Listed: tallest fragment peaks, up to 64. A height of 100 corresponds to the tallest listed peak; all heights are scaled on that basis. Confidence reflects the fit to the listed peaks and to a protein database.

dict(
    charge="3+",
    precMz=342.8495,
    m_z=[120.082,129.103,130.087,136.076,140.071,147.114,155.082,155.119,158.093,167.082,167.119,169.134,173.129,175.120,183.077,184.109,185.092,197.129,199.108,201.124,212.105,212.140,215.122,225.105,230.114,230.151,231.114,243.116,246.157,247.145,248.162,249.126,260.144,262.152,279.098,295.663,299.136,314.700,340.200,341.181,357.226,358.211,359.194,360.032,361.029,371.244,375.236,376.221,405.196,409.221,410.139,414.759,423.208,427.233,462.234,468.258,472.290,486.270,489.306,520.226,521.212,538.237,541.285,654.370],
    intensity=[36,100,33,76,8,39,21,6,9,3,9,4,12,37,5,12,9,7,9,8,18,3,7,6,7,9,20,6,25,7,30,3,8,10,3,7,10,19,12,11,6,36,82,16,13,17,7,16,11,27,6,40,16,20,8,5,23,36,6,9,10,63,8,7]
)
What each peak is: 147.114 y1, 248.162 y2, 376.221 y3, 489.306 y4, 260.144 b2, 423.208 b3, 212.105 b3++, 538.237 b4, 129.103 y1-H2O, 130.087 y1-NH3, 230.151 y2-H2O, 358.211 y3-H2O, 359.194 y3-NH3, 243.116 b2-NH3, 405.196 b3-H2O, 520.226 b4-H2O, 521.212 b4-NH3, 230.114 internal QT, 279.098 internal YD, 410.139 internal MYD, 136.076 imm. Y
Top candidate: KMYDIQTK (secure, 99%)
Monoisotopic mass: 1025.5216 Da; Precursor error: +5.0 ppm; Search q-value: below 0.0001; Residues whose order the peaks leave open: K1-M2

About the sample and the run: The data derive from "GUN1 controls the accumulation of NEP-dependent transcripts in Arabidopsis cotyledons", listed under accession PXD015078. The biological source of the sample is Arabidopsis thaliana. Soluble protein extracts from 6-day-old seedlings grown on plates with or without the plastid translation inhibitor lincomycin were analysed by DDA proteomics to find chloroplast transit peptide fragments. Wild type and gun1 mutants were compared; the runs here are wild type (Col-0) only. Recorded for this sample: strain: Col-0; genotype: wild type; material: seedlings (cotyledons); treatment: lincomycin; time: 6 days after sowing; extract: soluble protein fraction. Proteins were cut into peptides with trypsin. Measurements were performed with Q Exactive as the instrument.